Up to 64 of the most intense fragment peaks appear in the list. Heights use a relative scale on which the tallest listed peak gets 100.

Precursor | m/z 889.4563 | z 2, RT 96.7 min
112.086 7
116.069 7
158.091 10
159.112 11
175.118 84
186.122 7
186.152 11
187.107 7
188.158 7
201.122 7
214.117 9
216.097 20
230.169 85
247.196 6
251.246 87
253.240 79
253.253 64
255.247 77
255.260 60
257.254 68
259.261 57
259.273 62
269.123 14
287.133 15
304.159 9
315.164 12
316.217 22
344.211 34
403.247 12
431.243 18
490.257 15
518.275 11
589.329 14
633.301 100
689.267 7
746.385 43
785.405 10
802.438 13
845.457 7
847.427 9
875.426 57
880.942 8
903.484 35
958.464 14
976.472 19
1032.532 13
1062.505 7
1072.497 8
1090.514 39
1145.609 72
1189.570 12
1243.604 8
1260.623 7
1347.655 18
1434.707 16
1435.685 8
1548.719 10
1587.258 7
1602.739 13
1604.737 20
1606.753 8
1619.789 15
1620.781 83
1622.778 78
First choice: (+229.16)-NSSDLETNVVSVER, near certain, 99%
Modified residues: a TMT 6/10/11-plex tag on the N-terminus
Calculated monoisotopic mass: 1776.9057 Da
Matched intensity: 50%
Backbone bonds with an ion: 12 of 13
Source protein: ABC-type glutathione-S-conjugate transporter (MGAL_10B069087, A0A8B6BQI9)
Neutral mass: 1776.898 Da
Order taken from the database: S11-V12
Interpreted peaks:
112.086 7 immonium R-17
116.069 7 unassigned
158.091 10 y1-17
159.112 11 int VS-28
175.118 84 y1
186.122 7 int NV-28
186.152 11 unassigned
187.107 7 int VS
188.158 7 unassigned
201.122 7 unassigned
214.117 9 int NV
216.097 20 int TN
230.169 85 whole tag
247.196 6 unassigned
251.246 87 unassigned
253.240 79 unassigned
253.253 64 unassigned
255.247 77 unassigned
255.260 60 unassigned
257.254 68 unassigned
259.261 57 unassigned
259.273 62 unassigned
269.123 14 unassigned
287.133 15 y2-17
304.159 9 y2
315.164 12 int TNV
316.217 22 a1
344.211 34 b1
403.247 12 a2
431.243 18 b2
490.257 15 y4
518.275 11 b3
589.329 14 y5
633.301 100 b4
689.267 7 unassigned
746.385 43 b5
785.405 10 y7-17
802.438 13 y7
845.457 7 unassigned
847.427 9 a6
875.426 57 b6
880.942 8 prec-17^2+
903.484 35 y8
958.464 14 b7-18
976.472 19 b7
1032.532 13 y9
1062.505 7 unassigned
1072.497 8 b8-18
1090.514 39 b8
1145.609 72 y10
1189.570 12 unassigned
1243.604 8 y11-17
1260.623 7 unassigned
1347.655 18 y12
1434.707 16 y13
1435.685 8 unassigned
1548.719 10 unassigned
1587.258 7 unassigned
1602.739 13 unassigned
1604.737 20 unassigned
1606.753 8 unassigned
1619.789 15 unassigned
1620.781 83 unassigned
1622.778 78 unassigned

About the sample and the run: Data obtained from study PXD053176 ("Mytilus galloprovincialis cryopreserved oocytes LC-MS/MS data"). In terms of species, the sample is from Mytilus galloprovincialis. Sample details: material: oocytes; multiplexed conditions: seawater control, DMSO 1.5 M, ethylene glycol 1.5 M, each cryoprotectant with flash freezing or monitored slow freezing; fraction: 1. The proteins were cleaved with trypsin. Spectra were acquired on LTQ Orbitrap Elite.